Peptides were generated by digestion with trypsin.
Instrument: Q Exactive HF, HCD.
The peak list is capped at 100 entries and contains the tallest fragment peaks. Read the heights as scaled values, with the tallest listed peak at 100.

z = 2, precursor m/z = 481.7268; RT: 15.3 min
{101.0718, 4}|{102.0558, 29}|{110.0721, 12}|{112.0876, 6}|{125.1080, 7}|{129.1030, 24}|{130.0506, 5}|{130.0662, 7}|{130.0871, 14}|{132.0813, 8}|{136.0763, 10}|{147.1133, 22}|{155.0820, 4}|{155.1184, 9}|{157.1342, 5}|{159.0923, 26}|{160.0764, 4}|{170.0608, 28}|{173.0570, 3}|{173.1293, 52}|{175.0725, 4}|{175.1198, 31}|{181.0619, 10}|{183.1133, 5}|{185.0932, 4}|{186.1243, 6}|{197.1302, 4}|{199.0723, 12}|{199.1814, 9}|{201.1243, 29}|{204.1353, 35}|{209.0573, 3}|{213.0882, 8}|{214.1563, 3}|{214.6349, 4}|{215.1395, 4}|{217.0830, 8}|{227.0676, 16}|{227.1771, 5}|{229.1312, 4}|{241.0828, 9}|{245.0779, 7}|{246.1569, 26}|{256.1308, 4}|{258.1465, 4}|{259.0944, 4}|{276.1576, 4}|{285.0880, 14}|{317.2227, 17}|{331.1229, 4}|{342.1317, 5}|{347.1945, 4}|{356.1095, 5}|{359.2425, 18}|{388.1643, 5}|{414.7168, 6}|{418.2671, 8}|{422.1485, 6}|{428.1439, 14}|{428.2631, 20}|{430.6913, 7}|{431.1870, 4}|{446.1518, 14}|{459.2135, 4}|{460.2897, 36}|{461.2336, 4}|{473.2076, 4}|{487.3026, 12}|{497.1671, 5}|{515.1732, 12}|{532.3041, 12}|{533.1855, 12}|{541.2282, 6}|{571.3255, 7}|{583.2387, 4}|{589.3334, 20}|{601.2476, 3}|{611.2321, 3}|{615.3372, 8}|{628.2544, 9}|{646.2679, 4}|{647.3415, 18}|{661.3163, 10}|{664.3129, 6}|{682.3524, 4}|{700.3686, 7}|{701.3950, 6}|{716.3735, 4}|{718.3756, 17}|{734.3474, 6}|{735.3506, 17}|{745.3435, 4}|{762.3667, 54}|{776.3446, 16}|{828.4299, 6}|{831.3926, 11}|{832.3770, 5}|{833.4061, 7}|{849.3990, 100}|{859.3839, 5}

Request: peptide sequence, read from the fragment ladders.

With m/z 481.7268 and charge 2+, the precursor has a neutral mass of 961.439 Da.

Reading the y ions from the C-terminus, with water plus a proton (19.018) as the start:
y1 175.1198: +156.1020 = R
y2 246.1569: +71.0371 = A
y3 359.2425: +113.0856 = L/I
y4 460.2897: +101.0472 = T
y5 589.3334: +129.0437 = E
y6 718.3756: +129.0422 = E
y7 833.4061: +115.0305 = D
Last y ion to whole peptide (MH+): 129.04 = E

The match is EDEETLAR (calculated mass 961.435 Da). The steps do not tell L from I, so the letters chosen there are not shown by the ladders.

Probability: 0.99
Assignments:
* 175.1198 = y(1) +R
* 246.1569 = y(2) +A
* 359.2425 = y(3) +L
* 460.2897 = y(4) +T
* 589.3334 = y(5) +E
* 718.3756 = y(6) +E
* 833.4061 = y(7) +D
* 245.0779 = b(2) +ED
* 229.1312 = y(2)-NH3
* 571.3255 = y(5)-H2O
* 700.3686 = y(6)-H2O
* 227.0676 = b(2)-H2O
* 356.1095 = b(3)-H2O
* 102.0558 = a(1)
* 217.0830 = a(2)
* 112.0876 = immonium R-NH3
Looks chimeric with: LSDDNTIGK (2+), giving y(1) 147.1133, b(2) 201.1243, y(2) 204.1353, y(3) 317.2227, y(4) 418.2671, b(6) 646.2679, y(6) 647.3415, y(7) 762.3667, y(8) 849.3990